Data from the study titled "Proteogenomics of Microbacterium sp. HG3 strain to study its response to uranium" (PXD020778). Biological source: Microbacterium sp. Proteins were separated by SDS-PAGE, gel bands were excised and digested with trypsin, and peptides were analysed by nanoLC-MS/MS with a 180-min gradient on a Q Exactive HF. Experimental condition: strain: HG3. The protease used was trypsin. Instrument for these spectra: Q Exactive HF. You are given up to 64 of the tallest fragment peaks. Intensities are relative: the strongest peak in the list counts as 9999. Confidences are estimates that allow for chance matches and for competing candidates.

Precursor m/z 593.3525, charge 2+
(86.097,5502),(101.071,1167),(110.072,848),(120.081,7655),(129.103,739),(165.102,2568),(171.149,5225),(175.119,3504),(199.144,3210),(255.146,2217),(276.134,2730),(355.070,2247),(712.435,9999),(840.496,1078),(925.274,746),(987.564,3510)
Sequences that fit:
* VVFQPELVVR - 90%
Elemental formula: C56H92N14O14
Precursor error: -1.1 ppm
Intensity explained: 82%
Cleavages seen: 4 of 9
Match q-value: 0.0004
Neutral mass: 1184.690 Da
Residues the ladder does not order: P5-V9
Interpreted peaks: 175.119 = y1; 712.435 = y6; 840.496 = y7; 987.564 = y8; 199.144 = b2; 171.149 = a2; 276.134 = internal FQ; 86.097 = immonium L/I; 101.071 = immonium Q; 120.081 = immonium F